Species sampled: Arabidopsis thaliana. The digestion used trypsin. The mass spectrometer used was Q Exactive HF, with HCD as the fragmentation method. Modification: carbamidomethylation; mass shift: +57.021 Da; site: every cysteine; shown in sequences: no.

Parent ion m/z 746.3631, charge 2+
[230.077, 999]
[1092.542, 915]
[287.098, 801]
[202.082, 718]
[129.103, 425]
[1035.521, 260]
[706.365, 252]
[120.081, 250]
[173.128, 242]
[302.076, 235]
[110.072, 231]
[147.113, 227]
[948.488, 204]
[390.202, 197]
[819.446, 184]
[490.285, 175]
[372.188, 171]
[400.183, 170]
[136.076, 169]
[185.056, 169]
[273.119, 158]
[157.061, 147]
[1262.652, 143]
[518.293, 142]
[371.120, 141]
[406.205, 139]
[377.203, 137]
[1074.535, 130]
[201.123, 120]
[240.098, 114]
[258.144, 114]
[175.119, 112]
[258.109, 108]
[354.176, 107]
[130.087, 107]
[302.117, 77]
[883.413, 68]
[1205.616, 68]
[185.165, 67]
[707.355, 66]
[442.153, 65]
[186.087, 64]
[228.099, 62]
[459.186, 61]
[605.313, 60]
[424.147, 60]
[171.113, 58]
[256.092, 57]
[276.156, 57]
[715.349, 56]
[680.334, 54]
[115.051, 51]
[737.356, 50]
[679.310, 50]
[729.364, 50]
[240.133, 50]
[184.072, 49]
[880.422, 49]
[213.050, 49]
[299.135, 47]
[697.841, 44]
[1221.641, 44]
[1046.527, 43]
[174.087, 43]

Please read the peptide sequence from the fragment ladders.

The precursor, m/z 746.3631 with charge state 2+, has neutral mass 1490.712 Da.

In the y series, reading runs from the C-terminus and begins at water plus a proton (19.018):
y1 147.113: +128.095 = K
y2 276.156: +129.043 = E
y3 377.203: +101.047 = T
y4 490.285: +113.082 = L/I
y5 605.313: +115.028 = D
y6 706.365: +101.052 = T
y7 819.446: +113.081 = L/I
y8 948.488: +129.042 = E
y9 1035.521: +87.033 = S
y10 1092.542: +57.021 = G
y11 1205.616: +113.074 = L/I
y12 1262.652: +57.036 = G
Whole peptide (MH+) minus the last y ion: 229.07 = maybe D + N; order not shown

b ions read from the N-terminal end; the starting point is a proton (1.007):
b2 230.077: +229.070 = maybe D + N; order not shown
b3 287.098: +57.021 = G
b4 400.183: +113.085 = L/I

These singly charged ions give only part of the sequence: <gap 229.070>GLGSELTDLTEK. Leu and Ile weigh the same, so both are written L.

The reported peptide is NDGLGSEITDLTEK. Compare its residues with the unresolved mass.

ND accounts for the 229.070 gap (calc. 229.070).
Total: 1490.710 Da calculated, 1490.712 Da from the precursor.

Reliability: secure
Ion assignments: 129.103 (y1-H2O); 130.087 (y1-NH3); 147.113 (y1); 171.113 (internal GL); 202.082 (a2); 213.050 (b2-NH3); 230.077 (b2); 258.144 (y2-H2O); 276.156 (y2); 287.098 (b3); 372.188 (a4); 377.203 (y3); 400.183 (b4); 490.285 (y4); 605.313 (y5); 680.334 (y13-H2O++); 706.365 (y6); 737.356 (precursor-H2O++); 819.446 (y7); 948.488 (y8); 1035.521 (y9); 1074.535 (y10-H2O); 1092.542 (y10); 1205.616 (y11); 1262.652 (y12)